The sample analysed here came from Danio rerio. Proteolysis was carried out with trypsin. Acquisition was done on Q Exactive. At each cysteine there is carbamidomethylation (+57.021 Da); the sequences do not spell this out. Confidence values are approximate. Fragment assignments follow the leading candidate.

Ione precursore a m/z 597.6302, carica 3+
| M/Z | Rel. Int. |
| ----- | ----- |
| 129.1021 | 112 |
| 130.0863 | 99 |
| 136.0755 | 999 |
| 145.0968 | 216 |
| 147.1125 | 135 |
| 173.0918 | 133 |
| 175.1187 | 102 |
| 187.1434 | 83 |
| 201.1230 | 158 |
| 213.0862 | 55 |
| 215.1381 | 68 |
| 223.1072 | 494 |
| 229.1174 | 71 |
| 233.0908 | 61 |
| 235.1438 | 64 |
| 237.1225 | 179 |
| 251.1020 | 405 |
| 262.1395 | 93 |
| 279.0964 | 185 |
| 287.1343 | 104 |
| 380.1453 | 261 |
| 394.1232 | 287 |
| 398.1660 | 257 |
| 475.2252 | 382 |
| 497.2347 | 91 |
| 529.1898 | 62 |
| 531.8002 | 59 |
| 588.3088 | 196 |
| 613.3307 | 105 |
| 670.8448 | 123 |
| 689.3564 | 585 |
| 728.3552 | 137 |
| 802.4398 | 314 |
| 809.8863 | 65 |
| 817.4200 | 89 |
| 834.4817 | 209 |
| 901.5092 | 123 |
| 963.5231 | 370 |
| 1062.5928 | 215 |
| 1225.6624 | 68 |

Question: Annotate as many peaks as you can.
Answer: {"y1+": 147.1125, "y2+": 262.1395, "y7+": 834.4817, "y8+": 963.5231, "y9+": 1062.5928, "y9++": 531.8002, "y10+": 1225.6624, "y10++": 613.3307, "y11++": 670.8448, "y12++": 728.3552, "y13++": 809.8863, "b2+": 173.0918, "y1-H2O+": 129.1021, "y1-NH3+": 130.0863, "a2+": 145.0968, "internal-TYD": 380.1453, "internal-YDD": 394.1232, "immonium Y": 136.0755}

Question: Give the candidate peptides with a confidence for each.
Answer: ATYDDYVEGLRVFDK (90%)

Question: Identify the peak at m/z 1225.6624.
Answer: That's y10+ at m/z 1225.6624, in other words the last 10 residues (YVEGLRVFDK), charge 1+.

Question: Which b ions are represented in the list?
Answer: b2.

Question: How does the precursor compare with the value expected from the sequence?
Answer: The m/z should be 597.6247 in theory, so the error is +9.2 ppm.

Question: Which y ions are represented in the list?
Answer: y1, y2, y7, y8, y9, y10, y11, y12 and y13.